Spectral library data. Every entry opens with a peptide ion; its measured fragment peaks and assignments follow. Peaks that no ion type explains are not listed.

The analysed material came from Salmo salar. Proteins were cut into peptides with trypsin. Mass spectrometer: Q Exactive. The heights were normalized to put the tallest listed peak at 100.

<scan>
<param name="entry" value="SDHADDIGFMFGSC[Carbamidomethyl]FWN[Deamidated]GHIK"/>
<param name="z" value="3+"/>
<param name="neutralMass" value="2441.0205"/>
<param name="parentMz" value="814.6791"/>
<ms2>
  <Peak moz="159.091" h="56" label="immonium W"/>
  <Peak moz="260.196" h="23" label="y2"/>
  <Peak moz="310.115" h="57" label="int. N[Deamidated]GH"/>
  <Peak moz="322.114" h="14" label="b3-H2O"/>
  <Peak moz="423.198" h="22" label="int. N[Deamidated]GHI"/>
  <Peak moz="439.155" h="20" label="int. DHAD"/>
  <Peak moz="454.275" h="77" label="y4"/>
  <Peak moz="569.304" h="88" label="y5"/>
  <Peak moz="641.216" h="61" label="b6"/>
  <Peak moz="754.297" h="29" label="b7"/>
  <Peak moz="755.382" h="66" label="y6"/>
  <Peak moz="811.321" h="86" label="b8"/>
  <Peak moz="902.444" h="28" label="y7"/>
  <Peak moz="958.385" h="100" label="b9"/>
  <Peak moz="1089.418" h="27" label="b10"/>
  <Peak moz="1206.541" h="34" label="y10"/>
</ms2>
</scan>
Certainty: 98%

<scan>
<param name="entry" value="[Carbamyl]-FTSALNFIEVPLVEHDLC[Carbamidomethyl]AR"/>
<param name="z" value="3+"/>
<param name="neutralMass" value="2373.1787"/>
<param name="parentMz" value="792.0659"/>
<ms2>
  <Peak moz="163.086" h="9" label="a1"/>
  <Peak moz="175.118" h="7" label="y1"/>
  <Peak moz="191.081" h="25" label="b1"/>
  <Peak moz="213.159" h="7" label="int. LV"/>
  <Peak moz="228.134" h="7" label="int. LN"/>
  <Peak moz="274.118" h="6" label="b2-H2O"/>
  <Peak moz="292.128" h="9" label="b2"/>
  <Peak moz="361.149" h="19" label="b3-H2O"/>
  <Peak moz="375.199" h="6" label="int. LNF"/>
  <Peak moz="379.159" h="5" label="b3"/>
  <Peak moz="390.203" h="9" label="int. FIE"/>
  <Peak moz="432.185" h="27" label="b4-H2O"/>
  <Peak moz="504.247" h="7" label="int. NFIE"/>
  <Peak moz="519.268" h="9" label="y4"/>
  <Peak moz="605.304" h="37" label="y10^2+"/>
  <Peak moz="771.351" h="22" label="y6"/>
  <Peak moz="900.387" h="19" label="y7"/>
  <Peak moz="1112.564" h="6" label="y9"/>
  <Peak moz="1209.604" h="100" label="y10"/>
  <Peak moz="1308.672" h="10" label="y11"/>
  <Peak moz="1437.719" h="10" label="y12"/>
</ms2>
</scan>
Certainty: 90%